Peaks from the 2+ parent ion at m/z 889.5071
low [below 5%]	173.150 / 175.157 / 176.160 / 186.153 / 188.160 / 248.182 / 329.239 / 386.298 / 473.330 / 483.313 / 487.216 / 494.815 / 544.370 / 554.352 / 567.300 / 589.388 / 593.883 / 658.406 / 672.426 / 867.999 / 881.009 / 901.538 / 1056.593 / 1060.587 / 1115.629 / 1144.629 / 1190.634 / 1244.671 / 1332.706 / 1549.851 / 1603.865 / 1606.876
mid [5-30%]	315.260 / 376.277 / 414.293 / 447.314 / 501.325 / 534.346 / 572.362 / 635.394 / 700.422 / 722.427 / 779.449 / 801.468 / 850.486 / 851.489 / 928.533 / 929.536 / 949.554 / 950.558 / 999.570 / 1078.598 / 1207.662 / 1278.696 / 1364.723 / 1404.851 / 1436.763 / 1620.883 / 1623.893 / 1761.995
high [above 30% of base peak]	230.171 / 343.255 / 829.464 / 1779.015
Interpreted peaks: 376.28 (y1 +K[+229.1629]), 447.31 (y2 +A), 534.35 (y3 +S), 635.39 (y4 +T), 722.43 (y5 +S), 779.45 (y6 +G), 850.49 (y7 +A), 949.55 (y8 +V), 1078.60 (y9 +E), 1364.72 (y12 +SAQ), 343.26 (b1 +[+229.1629]-L), 414.29 (b2 +A), 501.33 (b3 +S), 572.36 (b4 +A), 700.42 (b5 +Q), 829.46 (b6 +E), 928.53 (b7 +V), 999.57 (b8 +A), 1056.59 (b9 +G), 1244.67 (b11 +ST), 1060.59 (y9-H2O), 483.31 (b3-H2O), 554.35 (b4-H2O), 315.26 (a1), 386.30 (a2), 473.33 (a3), 544.37 (a4), 672.43 (a5), 801.47 (a6), 230.17 (intact tag)
Suggested sequence: [+229.1629]-LASAQEVAGSTSAK[+229.1629]
Assignment confidence: very high
Theoretical neutral mass: 1776.9987 Da
Precursor error: +0.5 ppm
Matched intensity: 61%
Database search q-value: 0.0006
Protein: UPF0688 protein C1orf174 (C1orf174, Q8IYL3)
Residues: 26-39
Species: Homo sapiens
Precursor neutral mass: 1777.000 Da
Order taken from the database: none

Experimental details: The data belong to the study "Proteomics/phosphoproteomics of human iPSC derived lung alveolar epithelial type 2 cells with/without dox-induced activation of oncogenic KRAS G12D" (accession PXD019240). This one is from Homo sapiens. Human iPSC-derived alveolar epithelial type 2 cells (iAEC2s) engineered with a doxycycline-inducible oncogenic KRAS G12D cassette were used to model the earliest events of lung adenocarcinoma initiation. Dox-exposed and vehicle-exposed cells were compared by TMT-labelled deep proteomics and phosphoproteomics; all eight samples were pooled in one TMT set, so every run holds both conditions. Conditions of this sample: strain: iPSC line with NKX2-1 GFP and SFTPC tdTomato reporters; material: iPSC-derived alveolar epithelial type 2 cells; genotype: doxycycline-inducible KRAS G12D in AAVS1; extract: whole proteome; tmt mix: doxycycline vs vehicle. Protein digestion was performed with trypsin. These spectra were measured on Q Exactive HF-X. The software merged each recognised isotope cluster into one peak at charge 1.